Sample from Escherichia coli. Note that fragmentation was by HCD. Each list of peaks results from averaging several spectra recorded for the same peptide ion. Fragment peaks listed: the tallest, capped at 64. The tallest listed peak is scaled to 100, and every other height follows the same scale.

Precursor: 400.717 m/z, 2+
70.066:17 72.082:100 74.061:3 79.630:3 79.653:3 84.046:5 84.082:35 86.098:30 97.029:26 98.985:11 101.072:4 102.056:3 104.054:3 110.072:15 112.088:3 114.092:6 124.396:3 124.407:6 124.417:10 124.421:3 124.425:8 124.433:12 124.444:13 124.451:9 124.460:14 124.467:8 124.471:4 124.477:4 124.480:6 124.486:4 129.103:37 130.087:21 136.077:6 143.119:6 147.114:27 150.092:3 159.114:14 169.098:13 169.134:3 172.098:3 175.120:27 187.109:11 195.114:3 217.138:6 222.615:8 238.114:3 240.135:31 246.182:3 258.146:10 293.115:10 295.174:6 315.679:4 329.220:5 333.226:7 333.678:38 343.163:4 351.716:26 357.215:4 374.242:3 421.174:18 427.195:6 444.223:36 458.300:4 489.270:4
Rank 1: VSAVPGDR
Probability: 98%
PTMs: none
Formula: C33H57N11O12
Calculated monoisotopic mass: 799.4188 Da
Matched intensity: 36%
Cleavages seen: 4 of 7
Source protein: Protein TraW (traW, P18472)
Order taken from the database: V1-S2, P5-D7
Peak identities:
70.066 Imm-P
72.082 Imm-V
112.088 Imm-R-17
159.114 a2
169.098 b2-18
175.120 y1
187.109 b2
222.615 y4^2
240.135 b3-18
258.146 b3
329.220 a4
357.215 b4
427.195 y4-17
444.223 y4